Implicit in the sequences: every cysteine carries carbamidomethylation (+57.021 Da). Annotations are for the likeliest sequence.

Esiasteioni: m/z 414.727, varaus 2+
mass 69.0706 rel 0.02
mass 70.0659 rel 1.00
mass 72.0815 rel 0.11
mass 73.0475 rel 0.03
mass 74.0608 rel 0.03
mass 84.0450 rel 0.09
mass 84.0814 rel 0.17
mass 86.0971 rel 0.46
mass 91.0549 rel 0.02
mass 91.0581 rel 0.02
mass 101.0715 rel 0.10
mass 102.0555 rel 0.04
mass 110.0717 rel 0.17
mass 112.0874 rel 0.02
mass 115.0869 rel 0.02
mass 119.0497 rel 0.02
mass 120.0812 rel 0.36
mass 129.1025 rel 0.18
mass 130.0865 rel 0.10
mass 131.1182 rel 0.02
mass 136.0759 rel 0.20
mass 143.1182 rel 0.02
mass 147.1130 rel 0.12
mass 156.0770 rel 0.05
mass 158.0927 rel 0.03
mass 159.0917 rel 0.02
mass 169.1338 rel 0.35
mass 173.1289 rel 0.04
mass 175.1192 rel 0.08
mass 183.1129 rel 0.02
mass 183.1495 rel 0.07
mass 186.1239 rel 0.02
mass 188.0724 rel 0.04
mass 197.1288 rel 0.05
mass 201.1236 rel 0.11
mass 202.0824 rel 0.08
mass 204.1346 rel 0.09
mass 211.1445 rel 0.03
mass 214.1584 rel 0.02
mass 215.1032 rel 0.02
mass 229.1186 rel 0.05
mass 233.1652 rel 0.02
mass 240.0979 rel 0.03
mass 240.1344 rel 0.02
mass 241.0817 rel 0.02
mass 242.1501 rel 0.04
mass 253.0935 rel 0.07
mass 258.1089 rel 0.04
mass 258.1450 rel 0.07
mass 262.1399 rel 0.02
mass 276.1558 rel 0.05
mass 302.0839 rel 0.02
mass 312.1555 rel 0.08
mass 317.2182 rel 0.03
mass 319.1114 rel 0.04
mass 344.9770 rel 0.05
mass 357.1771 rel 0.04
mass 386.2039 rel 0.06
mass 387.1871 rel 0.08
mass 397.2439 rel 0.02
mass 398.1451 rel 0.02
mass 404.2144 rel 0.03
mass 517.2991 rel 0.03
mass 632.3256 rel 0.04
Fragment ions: [(147.1130, "y1"), (276.1558, "y2"), (404.2144, "y3"), (517.2991, "y4"), (632.3256, "y5"), (197.1288, "b2"), (312.1555, "b3"), (129.1025, "y1-H2O"), (130.0865, "y1-NH3"), (258.1450, "y2-H2O"), (386.2039, "y3-H2O"), (387.1871, "y3-NH3"), (169.1338, "a2"), (201.1236, "DI-CO internal"), (215.1032, "VD internal"), (229.1186, "DI internal"), (240.0979, "QE-H2O internal"), (242.1501, "IQ internal"), (258.1089, "QE internal"), (357.1771, "DIQ internal"), (70.0659, "imm P"), (72.0815, "imm V"), (84.0450, "imm E-H2O"), (84.0814, "imm K-NH3"), (86.0971, "imm L/I"), (101.0715, "imm Q"), (102.0555, "imm E")]
Peptide call: PVDIQEK, 0.98
Matched intensity: 65% | Specificity: one end was not made by the enzyme

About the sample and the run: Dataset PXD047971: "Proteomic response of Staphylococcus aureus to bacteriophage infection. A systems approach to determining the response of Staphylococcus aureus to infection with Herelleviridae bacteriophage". Organism of origin: Staphylococcus aureus. For digestion, trypsin was used. The instrument was Q Exactive HF.